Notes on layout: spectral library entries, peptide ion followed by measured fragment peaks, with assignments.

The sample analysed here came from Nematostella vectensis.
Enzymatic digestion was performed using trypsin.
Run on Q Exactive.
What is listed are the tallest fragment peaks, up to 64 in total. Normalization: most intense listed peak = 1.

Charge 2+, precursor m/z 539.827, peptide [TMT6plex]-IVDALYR
100.103;0.02
101.071;0.02
110.071;0.20
112.087;0.11 R-17 immonium
115.086;0.06
116.070;0.10
120.081;0.04
136.075;0.66 Y immonium
154.086;0.06
158.092;0.21 y1-17
175.118;1.00 y1
176.159;0.09
185.128;0.03 AL internal
188.159;0.08
206.092;0.14
230.169;0.70 intact tag
249.159;0.04 LY-28 internal
265.117;0.03
271.176;0.02
277.154;0.03 LY internal
286.138;0.06 VDA internal
300.154;0.03 DAL internal
315.258;0.17 a1
321.154;0.30 y2-17
338.181;0.06 y2
343.253;0.30 b1
371.227;0.02
376.274;0.08
399.222;0.03 VDAL internal
414.326;0.02 a2
434.238;0.04 y3-17
442.321;0.11 b2
443.260;0.03
451.264;0.04 y3
459.349;0.03
471.256;0.03
473.282;0.07
485.363;0.03
489.357;0.04
505.274;0.03 y4-17
522.302;0.86 y4
530.819;0.03 precursor-18(2+)
556.344;0.03
557.347;0.74 b3
600.391;0.04 a4
605.347;0.03
620.301;0.02 y5-17
628.384;0.64 b4
637.327;0.08 y5
662.370;0.03
677.377;0.04
713.473;0.09 a5
736.396;0.20 y6
741.468;0.45 b5
748.460;0.02
790.461;0.02
791.468;0.05
813.373;0.03
849.482;0.12
876.537;0.03 a6
903.488;0.14
904.527;0.05 b6
920.517;0.31
921.513;1.00
Reliability: secure

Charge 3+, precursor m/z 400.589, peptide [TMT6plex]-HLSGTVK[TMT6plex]
102.055;0.01
110.071;0.10 H immonium
113.071;0.04
120.080;0.02
145.060;0.03 SG internal
155.117;0.04
159.076;0.02 GT internal
173.128;0.13
175.118;0.03
175.156;0.02
176.159;0.13
188.159;0.02
200.102;0.03
212.139;0.03
228.097;0.04 SGT-18 internal
229.165;0.02
230.169;0.43 intact tag
238.175;0.02 y2(2+)
240.133;0.02
246.107;0.02 SGT internal
248.180;0.08
299.171;0.02
301.242;0.02
331.253;0.02
339.233;0.29 a1
359.248;0.02 y1-17
366.225;0.04
367.228;0.14 b1
375.271;0.04
376.274;0.98 y1
386.258;0.02
452.317;0.08 a2
474.339;0.02
475.342;0.39 y2
480.311;0.24 b2
501.358;0.03
505.316;0.02
521.338;0.06
539.348;0.04 a3
549.332;0.13 b3-18
558.379;0.02 y3-18
567.343;0.31 b3
575.397;0.04
576.389;0.08 y3
578.359;0.04
606.354;0.10 b4-18
615.400;0.08 y4-18
624.364;0.25 b4
633.411;0.16 y4
655.427;0.04
661.396;0.02
679.406;0.05
681.383;0.02
689.390;0.03
697.417;0.06 a5
702.432;0.05 y5-18
707.401;0.16 b5-18
720.442;0.08 y5
725.411;0.06 b5
733.448;1.00
778.474;0.04
792.485;0.02
799.543;0.07
970.569;0.03
Reliability: secure

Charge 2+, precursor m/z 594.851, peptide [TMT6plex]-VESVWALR
110.071;0.50
112.087;0.08 R-17 immonium
115.086;0.05
116.070;0.08
120.081;0.06
136.075;0.07
155.081;0.10
156.113;0.09
158.092;0.18 y1-17
159.091;0.38 W immonium
173.149;0.05
175.118;1.00 y1
176.159;0.10
185.128;0.07 AL internal
186.152;0.04
187.086;0.07
188.159;0.07
230.169;0.95 intact tag
271.175;0.15 y2-17
288.201;0.06 y2
301.242;0.16 a1
315.258;0.09
329.237;0.16 b1
342.213;0.08 y3-17
343.253;0.15
359.238;0.05 y3
376.274;0.21
415.733;0.05
430.284;0.04 a2
456.337;0.06
458.280;0.13 b2
464.269;0.09
489.358;0.05
505.317;0.06
527.337;0.07
528.291;0.06 y4-17
537.287;0.06
545.312;0.24 b3
563.337;0.12
571.363;0.20
585.840;0.06 precursor-18(2+)
616.383;0.10 a4
618.399;0.15
626.369;0.06 b4-18
644.379;0.57 b4
695.426;0.06
700.394;0.04
701.399;0.05
731.416;0.21 y6
733.425;0.10
772.445;0.06
802.459;0.05 a5
813.488;0.06
830.457;0.36 b5
846.509;0.12
860.458;0.27 y7
901.495;0.44 b6
959.517;0.11
1014.581;0.07 b7
1016.548;0.10
1030.636;0.08
1031.553;0.22
1031.630;0.21
1033.572;0.81
Reliability: secure

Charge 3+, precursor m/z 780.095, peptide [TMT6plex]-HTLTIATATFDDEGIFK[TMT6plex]
102.054;0.04 E immonium
110.071;0.17 H immonium
120.081;0.36 F immonium
136.075;0.06
140.047;0.17
145.097;0.06 AT-28 internal
155.081;0.05 AT-18 internal
158.136;0.04
173.091;0.10 AT internal
175.118;0.09
176.159;0.07
187.071;0.04 EG internal
187.143;0.04 TL-28 internal
215.138;0.04 TL internal
221.127;0.09 TF-28 internal
230.169;0.49 intact tag
231.060;0.03 DD internal
245.076;0.04 DE internal
248.180;0.06
249.122;0.05 TF internal
256.128;0.08 TAT-18 internal
263.102;0.04 FD internal
266.078;0.07
268.164;0.05
274.138;0.03 TAT internal
302.097;0.06 DEG internal
327.164;0.04
364.149;0.04 TFD internal
367.228;0.11 b1
369.209;0.05
376.274;0.52 y1
378.128;0.06 FDD internal
468.275;0.09 b2
473.327;0.15
479.176;0.04 TFDD internal
523.342;1.00 y2
581.359;0.16 b3
636.426;0.11 y3
638.379;0.04
664.395;0.40 b4-18
682.406;0.59 b4
693.447;0.38 y4
731.390;0.06
749.484;0.07
767.496;0.12 a5
777.479;0.25 b5-18
795.490;0.36 b5
804.473;0.04 y5-18
822.491;0.09 y5
844.471;0.04
866.527;0.44 b6
937.517;0.10 y6
949.563;0.55 b7-18
967.576;0.16 b7
992.604;0.04
1020.604;0.16 b8-18
1034.529;0.03 y7-18
1038.607;0.07 b8
1052.541;0.12 y7
1091.096;0.03
1103.637;0.04
1121.645;0.18 b9-18
1139.653;0.03 b9
1199.611;0.06 y8
Reliability: secure

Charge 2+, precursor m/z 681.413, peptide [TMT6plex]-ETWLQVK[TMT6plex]
100.103;0.02
101.071;0.02 Q immonium
158.135;0.05
159.091;0.02 W immonium
176.159;0.15
188.159;0.11
219.146;0.02
229.165;0.02
230.169;0.78 intact tag
242.149;0.02 LQ internal
248.180;0.03
260.138;0.03 TW-28 internal
288.133;0.07 TW internal
317.217;0.01
318.214;0.03
331.216;0.24 a1
359.211;0.51 b1
376.274;0.60 y1
401.217;0.02 TWL internal
416.233;0.05
429.245;0.04
432.264;0.10 a2
442.248;0.03 b2-18
460.259;0.37 b2
475.342;0.36 y2
529.275;0.02 TWLQ internal
559.356;0.03
574.319;0.02
585.391;0.04 y3-18
586.374;0.10 y3-17
600.332;0.01
602.311;0.05
602.846;0.01
603.400;0.42 y3
618.342;0.17 a3
628.326;0.06 b3-18
646.337;0.38 b3
715.391;0.02
716.483;0.33 y4
731.425;0.08 a4
745.431;0.02
759.420;0.37 b4
776.447;0.05
829.416;0.02
843.447;0.01
859.482;0.07 a5
869.465;0.01 b5-18
887.478;0.48 b5
902.561;0.20 y5
958.553;0.03 a6
986.546;0.23 b6
1003.609;0.26 y6
1004.553;0.05
1047.557;0.02
1114.641;0.02
1132.652;0.14
1159.661;0.01
1174.666;0.01
1185.678;0.03
1186.669;0.10
1203.689;0.41
1204.686;1.00
1317.787;0.11
1343.803;0.14
Reliability: secure

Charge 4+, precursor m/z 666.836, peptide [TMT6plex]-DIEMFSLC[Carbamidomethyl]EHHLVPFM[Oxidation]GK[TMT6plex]
101.070;0.04
102.054;0.06 E immonium
104.052;0.09 M immonium
110.070;0.43 H immonium
120.079;0.40 F immonium
133.042;0.04 C(cam) immonium
136.074;0.09
159.089;0.04
175.117;0.13
176.158;0.06
185.090;0.04
188.157;0.03
213.634;0.04
217.131;0.15
230.167;0.31 intact tag
245.125;0.11
248.177;0.05
258.667;0.04
263.149;0.03
317.198;0.04 a1
327.669;0.06
332.202;0.05 y4-64(2+)
345.193;0.06 b1
364.199;0.04 y4(2+)
376.271;0.14 y1
433.292;0.27 y2
454.255;0.10
458.276;0.04 b2
464.246;0.03
516.327;0.18 y3-64
580.326;0.13 y3
587.318;0.18 b3
660.991;0.05
663.395;0.08 y4-64
676.409;0.06
718.355;0.13 b4
727.392;0.03 y4
760.447;0.17 y5-64
769.358;0.39
769.927;0.04
791.430;0.04
824.442;0.17 y5
832.485;0.04
854.449;0.04
865.418;0.04 b5
882.440;0.08
934.440;0.05 b6-18
952.448;0.06 b6
1175.597;0.07
1215.566;0.04
1315.585;0.06
1332.730;1.00
1354.594;0.05 b9
1463.662;0.04 a10
1491.660;0.13 b10
1600.722;0.12 a11
1628.719;0.19 b11
1668.889;0.04
1741.797;0.07 b12
1797.867;0.03
1841.854;0.07
1867.878;0.05
1884.887;0.08
1998.953;0.12
Reliability: secure